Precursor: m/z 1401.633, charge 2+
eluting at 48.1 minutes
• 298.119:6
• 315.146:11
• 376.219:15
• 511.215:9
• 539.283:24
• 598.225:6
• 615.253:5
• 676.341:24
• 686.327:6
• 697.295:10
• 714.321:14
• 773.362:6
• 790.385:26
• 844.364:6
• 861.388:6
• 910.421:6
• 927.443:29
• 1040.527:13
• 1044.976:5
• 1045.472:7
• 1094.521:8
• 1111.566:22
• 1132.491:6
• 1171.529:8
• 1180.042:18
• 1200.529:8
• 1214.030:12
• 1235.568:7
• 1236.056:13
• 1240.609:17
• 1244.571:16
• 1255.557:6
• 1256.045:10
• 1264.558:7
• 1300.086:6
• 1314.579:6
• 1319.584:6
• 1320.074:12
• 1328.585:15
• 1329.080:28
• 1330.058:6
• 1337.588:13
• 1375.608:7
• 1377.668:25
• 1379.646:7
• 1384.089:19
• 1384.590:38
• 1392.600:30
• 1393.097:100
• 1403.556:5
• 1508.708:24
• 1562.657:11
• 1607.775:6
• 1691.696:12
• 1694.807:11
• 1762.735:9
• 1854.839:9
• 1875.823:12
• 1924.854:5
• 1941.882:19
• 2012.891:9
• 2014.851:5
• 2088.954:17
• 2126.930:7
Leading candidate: WQEGNVFSC(cam)SVMHEALHNHYTQK [65%]; alternatively WQQ(deam)GNVFSC(cam)SVMHEALHNHYTQK [20%]; alternatively WQQGN(deam)VFSC(cam)SVMHEALHNHYTQK [5%]
Precursor neutral mass: 2801.251 Da
Ions assigned (top candidate): 927.443: y(7); 1329.080: b(22) 2+ isotope; 790.385: y(6); 1377.668: y(11); 539.283: y(4); 1508.708: y(12); 676.341: y(5); 1111.566: y(9); 1941.882: y(16); 1180.042: y(20) 2+; 1240.609: y(10); 2088.954: y(17); 1244.571: y(21) 2+; 1328.585: b(22) 2+; 376.219: y(3); 714.321: b(6); 1236.056: y(21)-NH3 2+; 1040.527: y(8); 1320.074: b(22)-NH3 2+; 1691.696: b(14); 1875.823: b(16); 1214.030: b(20) 2+; 1562.657: b(13); 315.146: b(2); 1694.807: y(14); 1256.045: b(21)-NH3 2+; 697.295: b(6)-NH3; 2012.891: b(17); 1854.839: y(15); 1762.735: b(15); 1094.521: y(18) 2+; 1171.529: y(20)-NH3 2+; 1045.472: y(17) 2+ isotope; 1264.558: b(21) 2+; 2126.930: b(18); 1235.568: y(21)-H2O 2+; 861.388: b(7); 598.225: b(5)-NH3; 298.119: b(2)-NH3; 1319.584: b(22)-H2O 2+; 1300.086: y(22)-NH3 2+; 686.327: a(6); 773.362: y(6)-NH3; 1255.557: b(21)-H2O 2+; 844.364: b(7)-NH3; 1132.491: b(19) 2+; 1607.775: y(13); 910.421: y(7)-NH3; 615.253: b(5); 1044.976: y(17) 2+; 1924.854: y(16)-NH3

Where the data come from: Sample from Homo sapiens. The peptides come from proteins digested with trypsin. Peptide fragmentation: HCD.